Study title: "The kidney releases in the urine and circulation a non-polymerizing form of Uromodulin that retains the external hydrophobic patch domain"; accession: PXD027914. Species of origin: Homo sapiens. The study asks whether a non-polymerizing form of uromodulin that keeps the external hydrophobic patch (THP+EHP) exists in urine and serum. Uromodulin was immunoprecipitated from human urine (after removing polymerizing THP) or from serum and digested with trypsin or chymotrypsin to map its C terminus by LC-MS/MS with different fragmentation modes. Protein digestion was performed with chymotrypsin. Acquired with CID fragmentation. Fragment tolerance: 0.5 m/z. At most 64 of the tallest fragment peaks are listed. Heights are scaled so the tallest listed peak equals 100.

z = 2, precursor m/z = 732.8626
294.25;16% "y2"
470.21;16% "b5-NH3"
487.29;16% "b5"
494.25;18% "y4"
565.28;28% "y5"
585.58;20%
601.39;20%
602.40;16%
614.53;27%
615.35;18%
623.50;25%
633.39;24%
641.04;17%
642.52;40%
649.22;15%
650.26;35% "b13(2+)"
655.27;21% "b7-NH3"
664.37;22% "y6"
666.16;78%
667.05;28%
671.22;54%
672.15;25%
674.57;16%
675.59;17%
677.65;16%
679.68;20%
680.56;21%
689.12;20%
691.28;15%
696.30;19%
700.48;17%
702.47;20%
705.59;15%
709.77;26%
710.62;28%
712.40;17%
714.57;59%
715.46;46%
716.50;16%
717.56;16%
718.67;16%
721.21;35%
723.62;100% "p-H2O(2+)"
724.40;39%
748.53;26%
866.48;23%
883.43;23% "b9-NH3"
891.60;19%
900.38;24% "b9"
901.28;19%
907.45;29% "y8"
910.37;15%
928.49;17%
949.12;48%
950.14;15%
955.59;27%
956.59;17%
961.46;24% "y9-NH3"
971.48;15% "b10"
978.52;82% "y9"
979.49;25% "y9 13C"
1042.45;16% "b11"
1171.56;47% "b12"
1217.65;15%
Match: MGANIANEVAAEKF, very strong
Theoretical neutral mass: 1463.7079 Da
Precursor mass error: +1.9 ppm
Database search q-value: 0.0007
Source protein: Glycerol-3-phosphate dehydrogenase 1-like protein (GPD1L, Q8N335)
Residues: 150-163
Measured neutral mass: 1463.711 Da
Order not shown by the fragments: M1-I5, N7-E8